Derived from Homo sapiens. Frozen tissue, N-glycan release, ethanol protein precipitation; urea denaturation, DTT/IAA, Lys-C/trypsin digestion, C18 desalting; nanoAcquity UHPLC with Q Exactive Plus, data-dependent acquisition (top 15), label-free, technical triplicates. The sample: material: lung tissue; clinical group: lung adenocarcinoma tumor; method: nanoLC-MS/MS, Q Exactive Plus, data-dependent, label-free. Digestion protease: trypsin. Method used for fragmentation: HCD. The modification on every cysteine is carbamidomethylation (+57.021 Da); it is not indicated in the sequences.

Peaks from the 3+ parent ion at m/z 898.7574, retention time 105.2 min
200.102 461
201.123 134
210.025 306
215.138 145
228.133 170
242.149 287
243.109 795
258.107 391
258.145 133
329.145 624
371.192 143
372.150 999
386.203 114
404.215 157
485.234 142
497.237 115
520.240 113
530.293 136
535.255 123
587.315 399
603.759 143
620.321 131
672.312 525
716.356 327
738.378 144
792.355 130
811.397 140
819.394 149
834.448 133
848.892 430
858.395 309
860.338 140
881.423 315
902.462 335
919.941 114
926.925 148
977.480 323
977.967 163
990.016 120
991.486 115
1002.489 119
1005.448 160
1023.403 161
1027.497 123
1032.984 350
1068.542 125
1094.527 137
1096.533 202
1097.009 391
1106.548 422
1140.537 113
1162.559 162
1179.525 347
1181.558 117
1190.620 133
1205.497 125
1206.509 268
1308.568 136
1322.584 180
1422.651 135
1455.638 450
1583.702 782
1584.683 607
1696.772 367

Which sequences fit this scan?
[Carbamyl]-AQELQQTGVLGAFESSFWHMQEK (almost certain, 99%)

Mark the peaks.
  404.215 y3+
  535.255 y4+
  672.312 y5+
  858.395 y6+
  1005.448 y7+
  1179.525 y9+
  1308.568 y10+
  1455.638 y11+
  1583.702 y13+
  792.355 y13++
  1696.772 y14+
  848.892 y14++
  926.925 y16++
  977.480 y17++
  243.109 b2+
  372.150 b3+
  485.234 b4+
  258.145 y2-H2O+
  386.203 y3-H2O+
  1032.984 y18-NH3++
  1096.533 y19-H2O++
  1097.009 y19-NH3++
  881.423 b8-H2O+
  242.149 internal LQ
  258.107 internal QE
  371.192 internal QEL